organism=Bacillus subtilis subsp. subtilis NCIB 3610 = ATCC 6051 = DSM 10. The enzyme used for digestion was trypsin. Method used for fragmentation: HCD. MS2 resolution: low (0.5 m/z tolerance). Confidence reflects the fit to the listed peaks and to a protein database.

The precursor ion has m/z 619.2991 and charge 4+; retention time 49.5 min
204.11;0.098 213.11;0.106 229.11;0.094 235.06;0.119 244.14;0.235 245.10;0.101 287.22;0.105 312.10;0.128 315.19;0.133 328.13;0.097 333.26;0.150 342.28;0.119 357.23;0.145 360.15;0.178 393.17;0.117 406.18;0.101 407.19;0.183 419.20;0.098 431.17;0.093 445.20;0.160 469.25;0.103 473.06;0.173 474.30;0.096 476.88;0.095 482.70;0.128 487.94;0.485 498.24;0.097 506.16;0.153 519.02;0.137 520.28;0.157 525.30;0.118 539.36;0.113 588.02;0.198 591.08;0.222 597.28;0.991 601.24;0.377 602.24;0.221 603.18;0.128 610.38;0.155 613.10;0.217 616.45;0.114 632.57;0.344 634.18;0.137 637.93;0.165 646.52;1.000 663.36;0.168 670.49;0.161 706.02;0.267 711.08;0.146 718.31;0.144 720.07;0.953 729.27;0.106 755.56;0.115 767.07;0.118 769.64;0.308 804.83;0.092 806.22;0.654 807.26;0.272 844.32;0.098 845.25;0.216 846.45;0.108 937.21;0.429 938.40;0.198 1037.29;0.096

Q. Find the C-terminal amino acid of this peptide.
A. Lysine, written K.

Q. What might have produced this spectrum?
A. {"KQDIIDHNIDVFVMGDDWEGK": "99%"}

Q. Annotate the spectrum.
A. y2 = 204.11, a2 = 229.11, y3-H2O = 315.19, y3 = 333.26, b6(2+) = 357.23, y9(2+) or y4 = 519.02, b9(2+) = 539.36, b10-H2O(2+) or y15(3+) = 588.02, b10(2+) = 597.28, y5 = 634.18, b11(2+) = 646.52, b12(2+) = 720.07, b13(2+) = 769.64, y7 = 806.22, y7+i = 807.26, y8 = 937.21, y8+i = 938.40

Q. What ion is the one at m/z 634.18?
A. Ion y5 is the peak at m/z 634.18: the last 5 residues (DWEGK), charge 1+.

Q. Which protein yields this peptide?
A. Glycerol-3-phosphate cytidylyltransferase (tagD, P27623), residues 78 to 98.

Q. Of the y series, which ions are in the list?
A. y2, y3, y5, y7 and y8.